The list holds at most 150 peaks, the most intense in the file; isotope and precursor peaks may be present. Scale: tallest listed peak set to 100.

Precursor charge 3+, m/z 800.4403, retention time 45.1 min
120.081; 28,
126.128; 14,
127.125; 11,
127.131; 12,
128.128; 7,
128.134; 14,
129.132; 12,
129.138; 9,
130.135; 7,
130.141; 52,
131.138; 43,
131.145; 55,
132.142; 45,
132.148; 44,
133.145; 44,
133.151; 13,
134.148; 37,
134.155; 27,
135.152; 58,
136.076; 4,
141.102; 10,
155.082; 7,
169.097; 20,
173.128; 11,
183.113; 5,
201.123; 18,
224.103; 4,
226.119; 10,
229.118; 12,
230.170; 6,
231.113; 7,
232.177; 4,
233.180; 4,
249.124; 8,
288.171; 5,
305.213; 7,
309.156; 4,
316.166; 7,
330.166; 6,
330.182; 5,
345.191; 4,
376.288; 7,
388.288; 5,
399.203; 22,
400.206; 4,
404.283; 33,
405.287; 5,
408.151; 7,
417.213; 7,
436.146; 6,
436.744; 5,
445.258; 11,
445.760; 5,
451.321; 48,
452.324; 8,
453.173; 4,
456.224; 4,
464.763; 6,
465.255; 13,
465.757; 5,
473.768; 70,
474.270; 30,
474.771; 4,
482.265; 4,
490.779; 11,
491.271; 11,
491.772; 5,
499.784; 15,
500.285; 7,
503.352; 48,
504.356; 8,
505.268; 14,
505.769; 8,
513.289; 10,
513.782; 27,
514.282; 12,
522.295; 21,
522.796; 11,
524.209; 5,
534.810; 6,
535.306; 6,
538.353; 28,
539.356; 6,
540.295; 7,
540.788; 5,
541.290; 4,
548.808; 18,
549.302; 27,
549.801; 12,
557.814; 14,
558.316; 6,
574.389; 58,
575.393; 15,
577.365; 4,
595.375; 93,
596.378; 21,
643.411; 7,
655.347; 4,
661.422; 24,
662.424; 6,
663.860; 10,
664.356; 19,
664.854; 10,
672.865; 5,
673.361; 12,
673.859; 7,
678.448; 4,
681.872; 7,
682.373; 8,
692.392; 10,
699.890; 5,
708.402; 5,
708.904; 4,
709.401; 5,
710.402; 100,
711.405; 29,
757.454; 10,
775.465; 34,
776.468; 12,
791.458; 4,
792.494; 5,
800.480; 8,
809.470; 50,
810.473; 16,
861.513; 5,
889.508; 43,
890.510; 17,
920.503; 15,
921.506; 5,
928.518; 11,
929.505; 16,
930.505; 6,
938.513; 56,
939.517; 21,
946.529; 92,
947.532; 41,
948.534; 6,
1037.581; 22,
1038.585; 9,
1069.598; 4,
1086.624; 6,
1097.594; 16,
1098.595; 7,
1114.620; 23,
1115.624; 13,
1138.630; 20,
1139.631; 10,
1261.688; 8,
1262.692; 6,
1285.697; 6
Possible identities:
1. (+304.21)-VVASNNGPAFTVEVDGSK(+304.21), confident
Modifications: a TMTpro tag on the N-terminus and a TMTpro tag on K18 | Chemical formula: C93[13C]14H173N23[15N]4O34 | Monoisotopic mass: 2398.2989 Da | Mass error: +0.1 ppm | Share of listed intensity explained: 74% | Bonds covered: 16 of 17 | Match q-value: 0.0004 | Protein match: Propionyl-CoA carboxylase alpha chain, mitochondrial (Pcca, Q91ZA3) | Position in protein: 568-585 | Protein's organism: Mus musculus | Order not shown by the fragments: P8-A9
Marked peaks:
451.321  y1
538.353  y2
595.375  y3
710.402  y4
809.470  y5
938.513  y6
1037.581  y7
1138.630  y8
1285.697  y9
404.283  b1
503.352  b2
574.389  b3
661.422  b4
775.465  b5
889.508  b6
946.529  b7
1114.620  b9
1261.688  b10
577.365  y3-H2O
692.392  y4-H2O
791.458  y5-H2O
920.503  y6-H2O
643.411  b4-H2O
757.454  b5-H2O
928.518  b7-H2O
929.505  b7-NH3
1097.594  b9-NH3
376.288  a1
861.513  a6
1086.624  a9
141.102  int. PA-CO
155.082  int. GP
169.097  int. PA
173.128  int. TV-CO
183.113  int. TV-H2O
201.123  int. TV
226.119  int. GPA
229.118  int. VE
231.113  int. FT-H2O
249.124  int. FT
316.166  int. PAF
330.166  int. TVE
417.213  int. PAFT
120.081  imm(F)
305.213  tag ion
126.128  tag reporter
127.125  tag reporter
127.131  tag reporter
128.128  tag reporter
128.134  tag reporter
129.132  tag reporter
129.138  tag reporter
130.135  tag reporter
130.141  tag reporter
131.138  tag reporter
131.145  tag reporter
132.142  tag reporter
132.148  tag reporter
133.145  tag reporter
133.151  tag reporter
134.148  tag reporter
134.155  tag reporter
135.152  tag reporter
405.287  b1 isotope
452.324  y1 isotope
504.356  b2 isotope
539.356  y2 isotope
575.393  b3 isotope
596.378  y3 isotope
662.424  b4 isotope
711.405  y4 isotope
776.468  b5 isotope
810.473  y5 isotope
890.510  b6 isotope
921.506  y6-H2O isotope
930.505  b7-NH3 isotope
939.517  y6 isotope
947.532  b7 isotope
948.534  b7 2nd isotope
1038.585  y7 isotope
1098.595  b9-NH3 isotope
1115.624  b9 isotope
1139.631  y8 isotope
1262.692  b10 isotope

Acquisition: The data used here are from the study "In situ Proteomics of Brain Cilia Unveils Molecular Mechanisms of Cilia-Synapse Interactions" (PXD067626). The origin of the sample is Mus musculus. Proximity biotinylation with an Arl13b-TurboID knock-in mouse was used to map the proteome of primary cilia in brain and compare it with kidney cilia. Streptavidin-enriched biotinylated proteins from TurboID and control tissues were quantified by multiplexed TMTpro proteomics after high-pH fractionation. Sample details: extract: streptavidin-enriched biotinylated proteins; fraction: fraction 5. The digest was prepared with trypsin. The experiment used HCD for fragmentation.